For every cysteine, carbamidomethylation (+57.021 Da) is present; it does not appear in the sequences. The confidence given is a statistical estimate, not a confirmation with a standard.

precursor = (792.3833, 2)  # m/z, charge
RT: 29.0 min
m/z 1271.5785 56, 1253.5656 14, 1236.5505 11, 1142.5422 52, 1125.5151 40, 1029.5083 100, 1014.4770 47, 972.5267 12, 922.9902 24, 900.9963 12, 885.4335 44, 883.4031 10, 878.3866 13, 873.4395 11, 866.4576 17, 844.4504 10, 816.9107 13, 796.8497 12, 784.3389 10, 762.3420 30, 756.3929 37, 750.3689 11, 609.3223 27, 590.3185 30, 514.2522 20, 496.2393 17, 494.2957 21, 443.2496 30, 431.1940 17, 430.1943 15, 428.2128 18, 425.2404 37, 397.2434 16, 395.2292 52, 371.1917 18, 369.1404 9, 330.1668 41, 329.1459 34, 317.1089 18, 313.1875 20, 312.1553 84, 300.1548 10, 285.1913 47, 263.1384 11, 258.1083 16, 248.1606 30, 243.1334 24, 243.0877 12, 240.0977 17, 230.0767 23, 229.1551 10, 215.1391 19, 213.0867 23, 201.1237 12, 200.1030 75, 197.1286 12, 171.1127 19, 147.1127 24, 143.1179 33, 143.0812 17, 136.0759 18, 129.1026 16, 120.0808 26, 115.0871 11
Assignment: AAGLEQEEFDVFTK
ID confidence: firm, 99%
Elemental formula: C71H106N16O25 | Explained intensity: 43% | Cleavages seen: 12 of 13 | From protein: BMP-2-inducible protein kinase (BMP2K, Q9NSY1) | Location: 887-900 | Order not shown by the fragments: none
Interpreted peaks:
- 200.1030: b3
- 1271.5785: y10
- 1142.5422: y9
- 395.2292: y3
- 1014.4770: y8
- 285.1913: a4
- 885.4335: y7
- 1125.5151: y9-NH3
- 756.3929: y6
- 248.1606: y2
- 609.3223: y5
- 120.0808: immonium F
- 147.1127: y1
- 494.2957: y4
- 313.1875: b4
- 428.2128: internal-GLEQ
- 371.1917: internal-LEQ
- 143.0812: b2
- 129.1026: y1-H2O
- 1253.5656: y10-H2O
- 115.0871: a2
- 300.1548: internal-GLE

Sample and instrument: The sample was prepared from Homo sapiens. Experimental condition: run type: fraction series; strain: Hep3B; material: cells; health: hepatocellular carcinoma; method: Q Exactive, data-dependent LC-MS/MS; fraction: fraction 23. Ion dissociation was performed by HCD.